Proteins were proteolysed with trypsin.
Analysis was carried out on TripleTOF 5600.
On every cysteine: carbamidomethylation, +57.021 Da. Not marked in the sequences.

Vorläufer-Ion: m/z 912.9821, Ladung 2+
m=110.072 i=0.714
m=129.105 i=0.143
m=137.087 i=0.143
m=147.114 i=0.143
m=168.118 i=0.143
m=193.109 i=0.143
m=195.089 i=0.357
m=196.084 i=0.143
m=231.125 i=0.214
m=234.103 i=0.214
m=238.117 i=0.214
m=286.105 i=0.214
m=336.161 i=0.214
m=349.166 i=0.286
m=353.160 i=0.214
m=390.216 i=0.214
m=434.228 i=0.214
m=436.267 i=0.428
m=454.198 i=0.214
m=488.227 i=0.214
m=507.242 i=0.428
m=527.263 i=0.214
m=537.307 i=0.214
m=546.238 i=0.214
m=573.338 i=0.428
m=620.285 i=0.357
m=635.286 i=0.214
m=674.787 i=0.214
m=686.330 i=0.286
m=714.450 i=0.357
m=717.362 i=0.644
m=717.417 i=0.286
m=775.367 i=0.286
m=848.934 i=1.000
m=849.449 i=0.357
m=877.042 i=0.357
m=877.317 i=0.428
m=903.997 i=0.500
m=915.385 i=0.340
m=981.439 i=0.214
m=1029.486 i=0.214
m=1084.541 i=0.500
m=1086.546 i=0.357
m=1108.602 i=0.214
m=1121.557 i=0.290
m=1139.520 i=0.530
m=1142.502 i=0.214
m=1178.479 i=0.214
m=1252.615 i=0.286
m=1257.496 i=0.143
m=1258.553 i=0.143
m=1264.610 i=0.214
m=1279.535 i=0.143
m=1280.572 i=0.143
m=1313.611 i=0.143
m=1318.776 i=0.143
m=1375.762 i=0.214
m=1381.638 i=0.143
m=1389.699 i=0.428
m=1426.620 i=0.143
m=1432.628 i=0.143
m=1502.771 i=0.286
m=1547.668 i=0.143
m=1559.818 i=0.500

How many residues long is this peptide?
Residue count: 17.

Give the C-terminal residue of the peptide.
Lysine, i.e. K.

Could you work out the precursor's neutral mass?
The neutral mass is 1823.950 Da, from (m/z − 1.00728) × 2.

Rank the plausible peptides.
1) KHGIHITAYSPLGSSEK - almost certain

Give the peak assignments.
147.114  y1
507.242  y5
1389.699  y13
1502.771  y14
1559.818  y15
848.934  y16++
436.267  b4
1108.602  b10
1375.762  b13
1121.557  y11-H2O
110.072  imm(H)

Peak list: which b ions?
b4, b10 and b13.

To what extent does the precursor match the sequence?
The computed m/z is 912.9838; the error is therefore -1.8 ppm.

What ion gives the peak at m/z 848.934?
At m/z 848.934: y16++, corresponding to the last 16 residues (HGIHITAYSPLGSSEK), charge 2+.

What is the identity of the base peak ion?
Identity of m/z 848.934: y16++ - the last 16 residues (HGIHITAYSPLGSSEK), charge 2+.